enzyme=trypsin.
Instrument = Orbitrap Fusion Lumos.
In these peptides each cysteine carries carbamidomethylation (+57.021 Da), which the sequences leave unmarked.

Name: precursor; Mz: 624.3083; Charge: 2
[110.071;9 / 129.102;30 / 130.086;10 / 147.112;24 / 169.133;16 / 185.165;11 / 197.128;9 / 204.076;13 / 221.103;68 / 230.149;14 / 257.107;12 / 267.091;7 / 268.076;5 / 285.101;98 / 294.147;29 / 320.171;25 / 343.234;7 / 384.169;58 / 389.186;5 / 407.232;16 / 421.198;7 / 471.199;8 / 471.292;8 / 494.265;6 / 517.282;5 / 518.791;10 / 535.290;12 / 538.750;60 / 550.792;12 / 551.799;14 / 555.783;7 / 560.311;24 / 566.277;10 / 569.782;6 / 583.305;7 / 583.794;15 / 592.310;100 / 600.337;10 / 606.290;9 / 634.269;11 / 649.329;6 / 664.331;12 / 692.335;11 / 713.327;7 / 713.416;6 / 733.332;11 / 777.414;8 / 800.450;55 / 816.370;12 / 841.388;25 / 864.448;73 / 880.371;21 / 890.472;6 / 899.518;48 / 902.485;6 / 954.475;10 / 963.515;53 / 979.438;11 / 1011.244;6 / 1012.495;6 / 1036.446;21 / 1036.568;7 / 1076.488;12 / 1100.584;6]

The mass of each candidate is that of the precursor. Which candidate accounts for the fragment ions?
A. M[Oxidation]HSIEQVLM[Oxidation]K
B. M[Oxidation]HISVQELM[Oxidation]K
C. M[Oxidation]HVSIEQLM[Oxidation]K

Candidate C: M[Oxidation]HVSIEQLM[Oxidation]K. Matched b and y ions stand at 10 for A, 11 for B and 17 for C.

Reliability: secure
Peak annotations:
592.31,precursor-CH4SO++
285.10,b2+
864.45,y7+
221.10,b2-CH4SO+
384.17,b3+
800.45,y7-CH4SO+
963.52,y8+
899.52,y8-CH4SO+
129.10,y1-H2O+
294.15,y2+
841.39,b7+
320.17,b3-CH4SO+
147.11,y1+
407.23,y3+
230.15,y2-CH4SO+
550.79,y9++
664.33,y5+
257.11,a2+
535.29,y4+
566.28,b5-H2O+
130.09,y1-NH3+
600.34,y5-CH4SO+
954.48,b8+
518.79,y9-CH4SO++
110.07,imm. H
777.41,y6+
471.29,y4-CH4SO+
471.20,b4+
713.33,b6+
267.09,b2-H2O+
343.23,y3-CH4SO+
421.20,b7++
890.47,b8-CH4SO+
713.42,y6-CH4SO+
649.33,b6-CH4SO+
1100.58,y9+
517.28,y4-H2O+
389.19,internal-QLM[Oxidation]